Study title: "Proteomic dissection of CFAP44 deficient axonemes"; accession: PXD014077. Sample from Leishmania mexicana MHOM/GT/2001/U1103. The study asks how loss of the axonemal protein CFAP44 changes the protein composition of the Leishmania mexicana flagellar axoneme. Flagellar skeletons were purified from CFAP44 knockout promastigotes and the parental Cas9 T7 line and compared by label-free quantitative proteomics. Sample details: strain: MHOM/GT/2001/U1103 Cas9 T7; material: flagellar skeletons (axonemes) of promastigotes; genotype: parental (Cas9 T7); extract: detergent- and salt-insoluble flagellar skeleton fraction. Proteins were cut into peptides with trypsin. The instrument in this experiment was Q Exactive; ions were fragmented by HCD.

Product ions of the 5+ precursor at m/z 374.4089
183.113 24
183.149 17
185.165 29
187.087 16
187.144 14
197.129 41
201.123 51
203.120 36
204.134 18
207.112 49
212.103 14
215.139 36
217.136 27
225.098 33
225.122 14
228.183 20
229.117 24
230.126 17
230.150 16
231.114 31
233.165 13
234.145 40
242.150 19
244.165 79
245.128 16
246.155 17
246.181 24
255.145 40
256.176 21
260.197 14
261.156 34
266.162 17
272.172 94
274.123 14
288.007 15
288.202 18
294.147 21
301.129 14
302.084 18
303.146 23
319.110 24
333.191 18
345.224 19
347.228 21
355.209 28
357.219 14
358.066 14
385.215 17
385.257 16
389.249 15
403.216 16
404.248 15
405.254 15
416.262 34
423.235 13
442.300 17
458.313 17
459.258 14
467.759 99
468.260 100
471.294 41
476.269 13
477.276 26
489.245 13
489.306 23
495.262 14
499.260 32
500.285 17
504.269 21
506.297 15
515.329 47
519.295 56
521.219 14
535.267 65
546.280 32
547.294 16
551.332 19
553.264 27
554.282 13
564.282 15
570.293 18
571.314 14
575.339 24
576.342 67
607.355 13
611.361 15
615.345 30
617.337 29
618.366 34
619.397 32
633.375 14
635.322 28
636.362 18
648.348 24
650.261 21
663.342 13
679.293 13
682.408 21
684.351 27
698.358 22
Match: RVENAQFLEVAAQHKK [90%]
Modifications: none | Elemental formula: C82H134N26O24 | Monoisotopic mass: 1867.0064 Da | Intensity explained: 17% | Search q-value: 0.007 | Observed mass: 1867.008 Da
What each peak is: 467.76 [precursor^4] | 535.27 [b9-H2O^2] | 261.16 [y7^3] | 499.26 [b4] | 553.26 [b5-NH3] | 698.36 [b6] | 256.18 [b2] | 682.41 [y6] | 228.18 [a2] | 570.29 [b5] | 333.19 [y6-NH3^2] | 385.22 [b3] | 611.36 [y5] | 571.31 [y15^3] | 357.22 [a3]